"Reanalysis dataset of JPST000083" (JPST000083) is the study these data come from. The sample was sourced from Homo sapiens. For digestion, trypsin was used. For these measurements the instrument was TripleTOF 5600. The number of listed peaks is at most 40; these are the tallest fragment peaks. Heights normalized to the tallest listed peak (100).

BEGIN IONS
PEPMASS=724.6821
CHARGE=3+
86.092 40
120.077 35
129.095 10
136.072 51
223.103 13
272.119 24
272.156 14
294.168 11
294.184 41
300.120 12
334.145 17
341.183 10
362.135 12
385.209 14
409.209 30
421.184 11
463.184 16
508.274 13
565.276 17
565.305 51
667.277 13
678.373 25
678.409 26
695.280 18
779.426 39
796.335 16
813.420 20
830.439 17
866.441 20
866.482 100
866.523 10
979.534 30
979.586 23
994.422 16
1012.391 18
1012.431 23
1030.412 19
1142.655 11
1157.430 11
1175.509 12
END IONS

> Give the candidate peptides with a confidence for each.
#1 FADDTYTESYISTIGVDFK	secure

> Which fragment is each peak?
y2+ = 294.184, b3+ = 334.145, internal IGVD = 385.209, y3+ = 409.209, y4+ = 508.274, y5+ = 565.305, y6+ = 678.373, b6-H2O+ = 695.280, y7+ = 779.426, y9+ = 979.534, b9-H2O+ = 1012.391, b9+ = 1030.412

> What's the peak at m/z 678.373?
The peak at m/z 678.373 comes from y6+, that is, the last 6 residues (IGVDFK), charge 1+.

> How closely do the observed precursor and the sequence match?
By calculation the m/z is 724.6722, which means an error of +13.7 ppm.

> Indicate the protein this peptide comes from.
Ras-related protein Rab-1A (RAB1A, P62820), residues 31 to 49; the same sequence is also encoded elsewhere (other genes: 1).

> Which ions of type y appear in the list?
y2, y3, y4, y5, y6, y7 and y9.